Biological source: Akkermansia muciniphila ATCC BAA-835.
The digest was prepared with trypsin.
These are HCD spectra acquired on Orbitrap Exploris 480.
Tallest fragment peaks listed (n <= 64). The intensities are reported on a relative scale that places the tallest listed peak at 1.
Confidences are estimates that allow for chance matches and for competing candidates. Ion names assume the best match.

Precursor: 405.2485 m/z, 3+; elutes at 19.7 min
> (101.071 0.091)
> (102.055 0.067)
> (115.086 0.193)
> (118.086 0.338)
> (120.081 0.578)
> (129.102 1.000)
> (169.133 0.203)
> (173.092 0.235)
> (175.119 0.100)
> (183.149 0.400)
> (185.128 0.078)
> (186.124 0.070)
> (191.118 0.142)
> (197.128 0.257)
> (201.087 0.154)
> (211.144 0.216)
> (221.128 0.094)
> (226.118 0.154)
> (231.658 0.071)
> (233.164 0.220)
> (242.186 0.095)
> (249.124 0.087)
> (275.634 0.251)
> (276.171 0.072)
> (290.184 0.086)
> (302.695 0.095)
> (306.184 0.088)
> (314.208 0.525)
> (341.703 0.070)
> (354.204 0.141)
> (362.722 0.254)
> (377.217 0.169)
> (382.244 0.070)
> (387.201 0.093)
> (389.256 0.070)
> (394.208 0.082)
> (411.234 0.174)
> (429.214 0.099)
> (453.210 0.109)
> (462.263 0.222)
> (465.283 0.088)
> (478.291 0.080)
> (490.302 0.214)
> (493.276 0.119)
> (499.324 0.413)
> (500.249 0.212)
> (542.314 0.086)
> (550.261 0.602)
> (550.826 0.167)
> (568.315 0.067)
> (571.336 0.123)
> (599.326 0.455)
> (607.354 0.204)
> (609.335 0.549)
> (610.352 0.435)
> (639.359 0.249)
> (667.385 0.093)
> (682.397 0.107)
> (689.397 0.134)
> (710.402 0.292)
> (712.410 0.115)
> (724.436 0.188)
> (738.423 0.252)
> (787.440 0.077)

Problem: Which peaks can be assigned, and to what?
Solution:
118.086: y1
314.208: y3
499.324: y5
724.436: y7
362.722: y7 2+
550.826: y10 2+
242.186: b2
389.256: b3
490.302: b4
610.352: y6-NH3
354.204: y7-NH3 2+
542.314: y10-NH3 2+
186.124: b3-H2O 2+
377.217: int. KFT
382.244: int. GKPV
411.234: int. PQGK
607.354: int. PQGKPV
101.071: imm. Q
120.081: imm. F

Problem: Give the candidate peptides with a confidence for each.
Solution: IKFTPQGKPVV, 0.99